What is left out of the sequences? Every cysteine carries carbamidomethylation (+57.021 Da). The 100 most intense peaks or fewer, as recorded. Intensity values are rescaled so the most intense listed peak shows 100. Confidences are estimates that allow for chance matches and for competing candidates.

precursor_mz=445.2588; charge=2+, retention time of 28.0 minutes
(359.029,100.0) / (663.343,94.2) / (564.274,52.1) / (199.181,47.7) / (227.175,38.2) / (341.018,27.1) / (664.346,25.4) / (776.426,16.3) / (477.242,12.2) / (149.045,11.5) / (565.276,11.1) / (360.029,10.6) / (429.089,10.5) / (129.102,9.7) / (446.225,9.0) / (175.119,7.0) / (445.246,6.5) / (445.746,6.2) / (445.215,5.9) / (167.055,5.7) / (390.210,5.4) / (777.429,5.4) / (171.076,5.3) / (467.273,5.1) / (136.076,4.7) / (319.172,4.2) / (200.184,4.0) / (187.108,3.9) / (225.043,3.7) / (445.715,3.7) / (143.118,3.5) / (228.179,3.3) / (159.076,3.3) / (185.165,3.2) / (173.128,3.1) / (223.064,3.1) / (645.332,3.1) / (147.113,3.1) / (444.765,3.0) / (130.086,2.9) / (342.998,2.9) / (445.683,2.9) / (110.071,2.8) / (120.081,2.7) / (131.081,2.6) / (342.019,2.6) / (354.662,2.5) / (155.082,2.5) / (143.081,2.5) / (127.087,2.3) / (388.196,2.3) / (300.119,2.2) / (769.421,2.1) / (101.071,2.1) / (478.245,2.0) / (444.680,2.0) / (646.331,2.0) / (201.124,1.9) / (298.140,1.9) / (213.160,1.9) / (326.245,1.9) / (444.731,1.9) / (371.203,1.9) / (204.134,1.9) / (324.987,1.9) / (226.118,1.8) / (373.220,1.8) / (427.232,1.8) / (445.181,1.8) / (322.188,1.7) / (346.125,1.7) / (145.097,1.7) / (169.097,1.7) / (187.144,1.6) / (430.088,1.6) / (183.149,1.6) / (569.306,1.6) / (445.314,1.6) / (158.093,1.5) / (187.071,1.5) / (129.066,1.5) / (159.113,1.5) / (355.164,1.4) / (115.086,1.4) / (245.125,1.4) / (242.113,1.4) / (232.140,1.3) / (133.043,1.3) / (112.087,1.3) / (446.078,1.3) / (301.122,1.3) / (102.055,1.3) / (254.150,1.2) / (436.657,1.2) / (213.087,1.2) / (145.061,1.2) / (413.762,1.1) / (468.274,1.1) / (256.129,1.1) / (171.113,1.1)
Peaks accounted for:
663.343 y7
564.274 y6
199.181 a2
227.175 b2
664.346 y7 isotope
776.426 y8
477.242 y5
565.276 y6 isotope
175.119 y1
390.210 y4
777.429 y8 isotope
319.172 y3
200.184 a2 isotope
187.108 int(VS)
228.179 b2 isotope
159.076 int(SA)
185.165 int(LV-CO)
645.332 y7-H2O
131.081 int(SA-CO)
101.071 int(AG-CO)
478.245 y5 isotope
646.331 y7-H2O isotope
213.160 int(LV)
326.245 b3
169.097 int(VS-H2O)
158.093 y1-NH3
129.066 int(AG)
159.113 int(VS-CO)
245.125 y2-NH3
112.087 R-NH3 immonium
145.061 int(GS)
Peptide call: ILVSSAGSR
Confidence in the match: high
Modified residues: none
Monoisotopic mass: 888.5029 Da
Cleavages seen: 7 of 8
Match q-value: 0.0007
Protein match: Collagen alpha-3(VI) chain (COL6A3, P12111)
Observed mass: 888.503 Da
Specificity: one end was not made by the enzyme
Order not fixed by the main ion series: G7-S8

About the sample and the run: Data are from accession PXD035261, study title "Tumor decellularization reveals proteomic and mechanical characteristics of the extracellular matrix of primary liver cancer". The origin of the sample is Homo sapiens. The proteins were cleaved with trypsin. MS2 spectra: HCD, acquired on Orbitrap Fusion Lumos.